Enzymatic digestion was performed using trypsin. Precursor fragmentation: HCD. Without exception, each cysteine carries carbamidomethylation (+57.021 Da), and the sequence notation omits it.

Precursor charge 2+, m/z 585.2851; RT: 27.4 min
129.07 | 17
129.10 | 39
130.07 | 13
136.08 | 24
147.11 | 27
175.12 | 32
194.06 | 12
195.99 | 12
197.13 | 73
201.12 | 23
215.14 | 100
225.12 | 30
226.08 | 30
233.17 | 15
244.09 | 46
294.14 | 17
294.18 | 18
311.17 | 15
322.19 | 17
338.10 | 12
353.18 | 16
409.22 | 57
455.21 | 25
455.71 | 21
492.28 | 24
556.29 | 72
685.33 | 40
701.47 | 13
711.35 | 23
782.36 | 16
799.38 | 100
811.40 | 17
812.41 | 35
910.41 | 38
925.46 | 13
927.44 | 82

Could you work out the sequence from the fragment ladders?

Precursor record: m/z 585.2851 | charge 2+ | neutral mass 1168.556 Da.

Take water plus a proton (19.018) as the start and read the y series from the C-terminus:
y1 175.12: +156.10 = R
y2 322.19: +147.07 = F
y3 409.22: +87.03 = S
y4 556.29: +147.07 = F
y5 685.33: +129.04 = E
y6 799.38: +114.05 = N
y7 927.44: +128.06 = Q
Gap from the last y ion to MH+: 242.12 = maybe E + L/I, or K + N; order not shown

The steps fix <gap 242.12>QNEFSFR, where a mass stands for residues that they leave open.

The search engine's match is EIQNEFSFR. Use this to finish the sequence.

EI accounts for the 242.12 gap (calc. 242.127).
Its calculated mass is 1168.551 Da, and the precursor gives 1168.556.

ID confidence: very strong, 99%
Peak assignments:
mz,ion
799.38,y(6)
215.14,a(2)
927.44,y(7)
556.29,y(4)
409.22,y(3)
244.09,internal NE
685.33,y(5)
910.41,y(7)-17
175.12,y(1)
226.08,internal NE-18
225.12,b(2)-18
455.21,y(7)-18^2
455.71,y(7)-17^2
322.19,y(2)
782.36,y(6)-17
353.18,b(3)-18